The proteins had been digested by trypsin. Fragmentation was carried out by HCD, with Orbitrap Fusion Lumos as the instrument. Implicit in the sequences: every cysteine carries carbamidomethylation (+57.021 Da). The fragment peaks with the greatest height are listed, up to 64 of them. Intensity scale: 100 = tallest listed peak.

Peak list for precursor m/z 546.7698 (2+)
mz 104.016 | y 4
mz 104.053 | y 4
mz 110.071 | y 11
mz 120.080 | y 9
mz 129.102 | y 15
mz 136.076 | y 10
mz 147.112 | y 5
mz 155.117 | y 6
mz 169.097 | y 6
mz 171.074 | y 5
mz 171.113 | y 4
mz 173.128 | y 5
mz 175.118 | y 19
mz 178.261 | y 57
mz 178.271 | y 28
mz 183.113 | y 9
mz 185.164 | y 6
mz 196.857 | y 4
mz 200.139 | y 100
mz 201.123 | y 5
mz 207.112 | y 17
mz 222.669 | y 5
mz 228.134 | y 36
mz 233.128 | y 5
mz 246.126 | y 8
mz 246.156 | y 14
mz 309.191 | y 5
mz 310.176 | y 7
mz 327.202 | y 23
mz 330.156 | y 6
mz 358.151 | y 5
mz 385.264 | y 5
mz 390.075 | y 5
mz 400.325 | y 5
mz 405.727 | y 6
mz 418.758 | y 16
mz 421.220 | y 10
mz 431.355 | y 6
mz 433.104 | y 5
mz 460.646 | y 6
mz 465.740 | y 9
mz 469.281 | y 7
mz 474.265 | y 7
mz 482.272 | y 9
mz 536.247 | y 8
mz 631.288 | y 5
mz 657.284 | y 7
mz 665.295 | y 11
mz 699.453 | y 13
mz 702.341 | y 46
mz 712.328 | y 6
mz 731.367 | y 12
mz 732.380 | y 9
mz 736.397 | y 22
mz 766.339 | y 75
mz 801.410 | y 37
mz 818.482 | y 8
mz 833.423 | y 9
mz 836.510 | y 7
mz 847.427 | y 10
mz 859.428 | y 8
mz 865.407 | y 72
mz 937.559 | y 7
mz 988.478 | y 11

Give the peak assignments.
104.053,imm(M)
173.128,internal-VT-CO
175.118,y1
183.113,internal-VT-H2O
200.139,a2
201.123,internal-VT
228.134,b2
309.191,b3-H2O
310.176,b3-NH3
327.202,b3
421.220,y3
536.247,y4
665.295,y5
702.341,y6-CH4SO
766.339,y6
801.410,y7-CH4SO
865.407,y7

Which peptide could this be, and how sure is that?
NLVTEDVM[Oxidation]R
Certainty: confident, 99%